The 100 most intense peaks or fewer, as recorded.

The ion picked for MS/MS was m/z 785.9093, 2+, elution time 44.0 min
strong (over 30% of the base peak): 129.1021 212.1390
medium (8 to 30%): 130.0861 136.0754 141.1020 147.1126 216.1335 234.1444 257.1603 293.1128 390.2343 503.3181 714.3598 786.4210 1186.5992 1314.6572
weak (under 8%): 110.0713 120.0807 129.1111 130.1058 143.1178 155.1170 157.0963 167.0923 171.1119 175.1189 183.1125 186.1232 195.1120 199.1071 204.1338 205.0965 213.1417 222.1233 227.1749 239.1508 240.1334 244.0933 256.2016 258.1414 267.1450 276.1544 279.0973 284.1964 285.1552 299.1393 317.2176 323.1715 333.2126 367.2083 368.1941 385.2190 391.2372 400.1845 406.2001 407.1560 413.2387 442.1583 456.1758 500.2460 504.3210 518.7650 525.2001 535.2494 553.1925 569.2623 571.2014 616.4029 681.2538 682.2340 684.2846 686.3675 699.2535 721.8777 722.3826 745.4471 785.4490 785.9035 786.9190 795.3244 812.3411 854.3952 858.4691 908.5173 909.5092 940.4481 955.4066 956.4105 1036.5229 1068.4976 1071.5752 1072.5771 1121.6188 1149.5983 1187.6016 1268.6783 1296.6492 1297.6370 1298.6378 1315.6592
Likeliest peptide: (+57.02)-AKQDYYEILGVSK (confidence 85%)
PTMs: carbamidomethylation on the N-terminus
Chemical formula: C71H111N17O23
Error: +0.1 ppm
Intensity explained: 61%
Bonds covered: 11 of 12
Source protein: Chaperone protein DnaJ (dnaJ, Q8XA65)
Position in protein: 2-14
Taxon: Escherichia coli
Order taken from the database: none
Assignments: {"147.1126": "y1 +K", "234.1444": "y2 +S", "333.2126": "y3 +V", "390.2343": "y4 +G", "503.3181": "y5 +L", "616.4029": "y6 +I", "745.4471": "y7 +E", "1071.5752": "y9 +YY", "1186.5992": "y10 +D", "1314.6572": "y11 +Q", "721.8777": "y12²⁺ +K", "257.1603": "b2 +(+57.02)-AK", "385.2190": "b3 +Q", "500.2460": "b4 +D", "955.4066": "b7 +YYE", "1068.4976": "b8 +I", "129.1021": "y1-H2O", "130.0861": "y1-NH3", "216.1335": "y2-H2O", "1296.6492": "y11-H2O", "1297.6370": "y11-NH3", "239.1508": "b2-H2O", "240.1334": "b2-NH3", "367.2083": "b3-H2O", "368.1941": "b3-NH3", "785.9035": "parent²⁺", "284.1964": "internal-ILG", "406.2001": "internal-YEI", "407.1560": "internal-QDY", "413.2387": "internal-EILG", "442.1583": "internal-DYY", "456.1758": "internal-YYE", "535.2494": "internal-KQDY", "569.2623": "internal-YYEI", "571.2014": "internal-DYYE", "136.0754": "Imm-Y", "130.1058": "y1-H2O 13C", "391.2372": "y4 13C", "504.3210": "y5 13C", "722.3826": "y12²⁺ 13C", "956.4105": "b7 13C", "1072.5771": "y9 13C", "1187.6016": "y10 13C", "1298.6378": "y11-NH3 13C", "1315.6592": "y11 13C"}

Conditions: The analysed material came from Escherichia coli. The digestion used trypsin. Instrument and fragmentation method: Q Exactive, HCD.